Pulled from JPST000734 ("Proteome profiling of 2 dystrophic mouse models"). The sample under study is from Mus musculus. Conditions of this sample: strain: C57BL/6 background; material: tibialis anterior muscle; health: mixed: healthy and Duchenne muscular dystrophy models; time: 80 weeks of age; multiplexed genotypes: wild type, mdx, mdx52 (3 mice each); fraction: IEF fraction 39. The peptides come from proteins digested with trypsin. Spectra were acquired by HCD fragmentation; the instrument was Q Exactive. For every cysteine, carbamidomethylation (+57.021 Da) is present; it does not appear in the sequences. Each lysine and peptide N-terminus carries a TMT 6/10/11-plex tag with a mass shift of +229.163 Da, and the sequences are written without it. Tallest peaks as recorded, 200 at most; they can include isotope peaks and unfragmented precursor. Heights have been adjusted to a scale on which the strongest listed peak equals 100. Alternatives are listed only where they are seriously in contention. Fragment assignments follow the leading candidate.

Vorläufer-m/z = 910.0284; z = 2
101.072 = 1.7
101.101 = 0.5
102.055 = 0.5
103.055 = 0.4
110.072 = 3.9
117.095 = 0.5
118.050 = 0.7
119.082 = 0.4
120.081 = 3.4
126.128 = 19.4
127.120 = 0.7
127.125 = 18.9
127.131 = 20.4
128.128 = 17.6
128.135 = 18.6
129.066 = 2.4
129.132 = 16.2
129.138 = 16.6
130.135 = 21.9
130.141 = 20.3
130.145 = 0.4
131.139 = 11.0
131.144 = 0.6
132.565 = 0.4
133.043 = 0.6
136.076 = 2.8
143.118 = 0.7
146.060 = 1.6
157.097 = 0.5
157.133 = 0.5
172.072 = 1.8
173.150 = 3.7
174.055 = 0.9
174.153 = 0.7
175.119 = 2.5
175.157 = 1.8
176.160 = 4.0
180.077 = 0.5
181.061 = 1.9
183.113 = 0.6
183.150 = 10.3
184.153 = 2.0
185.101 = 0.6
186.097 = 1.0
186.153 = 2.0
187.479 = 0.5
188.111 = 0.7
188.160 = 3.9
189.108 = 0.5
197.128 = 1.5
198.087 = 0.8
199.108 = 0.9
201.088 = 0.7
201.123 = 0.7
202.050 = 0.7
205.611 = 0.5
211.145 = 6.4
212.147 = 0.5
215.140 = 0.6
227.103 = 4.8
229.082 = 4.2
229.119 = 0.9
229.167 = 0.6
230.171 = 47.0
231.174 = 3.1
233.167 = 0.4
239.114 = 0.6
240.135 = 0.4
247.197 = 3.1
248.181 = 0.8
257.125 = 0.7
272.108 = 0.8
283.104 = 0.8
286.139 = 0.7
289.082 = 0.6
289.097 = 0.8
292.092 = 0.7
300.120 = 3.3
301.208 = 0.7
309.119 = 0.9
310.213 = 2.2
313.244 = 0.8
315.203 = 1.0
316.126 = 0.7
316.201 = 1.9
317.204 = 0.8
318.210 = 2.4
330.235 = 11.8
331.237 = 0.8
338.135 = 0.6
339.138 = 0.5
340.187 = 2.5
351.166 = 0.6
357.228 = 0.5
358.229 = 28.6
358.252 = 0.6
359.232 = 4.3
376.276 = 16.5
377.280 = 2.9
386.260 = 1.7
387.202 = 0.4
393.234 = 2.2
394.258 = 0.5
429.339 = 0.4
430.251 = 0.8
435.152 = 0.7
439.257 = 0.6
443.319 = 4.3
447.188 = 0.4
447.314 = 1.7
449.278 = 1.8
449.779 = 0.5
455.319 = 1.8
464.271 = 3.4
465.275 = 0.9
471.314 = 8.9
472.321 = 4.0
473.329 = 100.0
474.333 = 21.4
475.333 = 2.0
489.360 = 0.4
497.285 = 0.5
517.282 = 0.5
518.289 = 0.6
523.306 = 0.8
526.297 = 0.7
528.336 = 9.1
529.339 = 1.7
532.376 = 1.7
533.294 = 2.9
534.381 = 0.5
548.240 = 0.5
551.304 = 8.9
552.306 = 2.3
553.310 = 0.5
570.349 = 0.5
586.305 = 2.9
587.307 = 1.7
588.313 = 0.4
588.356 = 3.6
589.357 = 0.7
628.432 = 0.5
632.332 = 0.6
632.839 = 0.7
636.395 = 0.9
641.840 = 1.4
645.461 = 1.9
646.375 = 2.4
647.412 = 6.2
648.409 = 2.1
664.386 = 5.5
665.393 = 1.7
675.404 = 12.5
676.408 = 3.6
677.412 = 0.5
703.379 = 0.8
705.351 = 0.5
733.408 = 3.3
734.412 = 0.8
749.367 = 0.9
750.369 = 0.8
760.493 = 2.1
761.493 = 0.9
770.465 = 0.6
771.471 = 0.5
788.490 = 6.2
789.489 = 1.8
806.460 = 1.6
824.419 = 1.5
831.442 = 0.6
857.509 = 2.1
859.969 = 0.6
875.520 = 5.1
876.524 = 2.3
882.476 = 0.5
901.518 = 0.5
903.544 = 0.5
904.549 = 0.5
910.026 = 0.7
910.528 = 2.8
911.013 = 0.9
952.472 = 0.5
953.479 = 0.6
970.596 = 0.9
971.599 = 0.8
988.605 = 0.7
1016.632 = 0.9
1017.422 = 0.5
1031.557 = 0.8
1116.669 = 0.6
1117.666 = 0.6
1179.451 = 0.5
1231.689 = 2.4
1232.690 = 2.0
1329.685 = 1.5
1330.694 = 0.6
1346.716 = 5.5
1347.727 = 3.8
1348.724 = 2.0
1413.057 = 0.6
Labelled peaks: 376.276 y1+, 473.329 y2+, 588.356 y3+, 703.379 y4+, 831.442 y5+, 1031.557 y7+, 358.229 b1+, 471.314 b2+, 528.336 b3+, 675.404 b4+, 788.490 b5+, 875.520 b6+, 988.605 b7+, 1116.669 b8+, 1231.689 b9+, 1346.716 b10+, 455.319 y2-H2O+, 570.349 y3-H2O+, 857.509 b6-H2O+, 970.596 b7-H2O+, 1329.685 b10-NH3+, 330.235 a1+, 443.319 a2+, 647.412 a4+, 760.493 a5+, 901.518 precursor-NH3++, 910.026 precursor++, 183.113 int LS-H2O, 201.123 int LS, 101.072 imm(Q), 120.081 imm(F), 230.171 intact tag, 126.128 tag reporter, 127.120 tag reporter, 127.125 tag reporter, 127.131 tag reporter, 128.128 tag reporter, 128.135 tag reporter, 129.132 tag reporter, 129.138 tag reporter, 130.135 tag reporter, 130.141 tag reporter, 130.145 tag reporter, 131.139 tag reporter, 131.144 tag reporter, 231.174 intact tag M+1, 331.237 a1+ M+1, 359.232 b1+ M+1, 377.280 y1+ M+1, 472.321 b2+ M+1, 474.333 y2+ M+1, 475.333 y2+ M+2, 529.339 b3+ M+1, 589.357 y3+ M+1, 676.408 b4+ M+1, 677.412 b4+ M+2, 761.493 a5+ M+1, 789.489 b5+ M+1, 876.524 b6+ M+1, 971.599 b7-H2O+ M+1, 1117.666 b8+ M+1, 1232.690 b9+ M+1, 1330.694 b10-NH3+ M+1, 1347.727 b10+ M+1, 1348.724 b10+ M+2
Proposed sequence: QIGFLSLQDDPK (0.99)
Mods: only the fixed ones; Calculated mass: 1818.0293 Da; Precursor mass error: +7.1 ppm; Share of listed intensity explained: 74%; Backbone bonds with an ion: 11 of 11; Organism: Mus musculus; Measured neutral mass: 1818.042 Da